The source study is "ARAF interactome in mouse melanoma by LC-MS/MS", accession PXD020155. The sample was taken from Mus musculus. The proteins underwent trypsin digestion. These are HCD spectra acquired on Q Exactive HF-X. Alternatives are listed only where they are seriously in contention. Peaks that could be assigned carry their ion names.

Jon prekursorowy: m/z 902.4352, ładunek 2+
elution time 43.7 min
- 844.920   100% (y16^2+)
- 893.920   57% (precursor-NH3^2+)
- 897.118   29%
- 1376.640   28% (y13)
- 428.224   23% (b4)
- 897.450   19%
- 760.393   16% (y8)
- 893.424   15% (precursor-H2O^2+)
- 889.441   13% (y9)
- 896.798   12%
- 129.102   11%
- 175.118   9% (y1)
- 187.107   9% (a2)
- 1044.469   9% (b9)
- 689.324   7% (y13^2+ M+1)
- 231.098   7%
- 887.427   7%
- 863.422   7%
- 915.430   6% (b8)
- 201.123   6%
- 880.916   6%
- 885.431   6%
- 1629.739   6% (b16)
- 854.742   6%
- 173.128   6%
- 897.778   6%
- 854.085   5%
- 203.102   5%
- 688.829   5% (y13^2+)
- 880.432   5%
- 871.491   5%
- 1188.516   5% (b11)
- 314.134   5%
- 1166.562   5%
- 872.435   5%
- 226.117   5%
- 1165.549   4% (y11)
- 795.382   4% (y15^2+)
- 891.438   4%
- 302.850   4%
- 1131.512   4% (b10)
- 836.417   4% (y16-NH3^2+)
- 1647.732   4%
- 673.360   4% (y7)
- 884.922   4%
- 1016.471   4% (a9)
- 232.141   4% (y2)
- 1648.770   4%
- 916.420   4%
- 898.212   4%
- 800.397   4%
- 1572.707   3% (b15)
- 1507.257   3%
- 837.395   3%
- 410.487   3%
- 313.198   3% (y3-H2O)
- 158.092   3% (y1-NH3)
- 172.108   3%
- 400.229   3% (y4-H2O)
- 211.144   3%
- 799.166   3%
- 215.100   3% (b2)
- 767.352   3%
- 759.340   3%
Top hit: DVGRPNFEESGPTSVGR - confident
Monoisotopic mass: 1802.8547 Da
Precursor error: +0.6 ppm
Intensity explained: 61%
Backbone bonds with an ion: 10 of 16
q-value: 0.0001
Protein: GRB10-interacting GYF protein 2 (Gigyf2, Q6Y7W8)
Protein positions: 177-193
Protein's organism: Mus musculus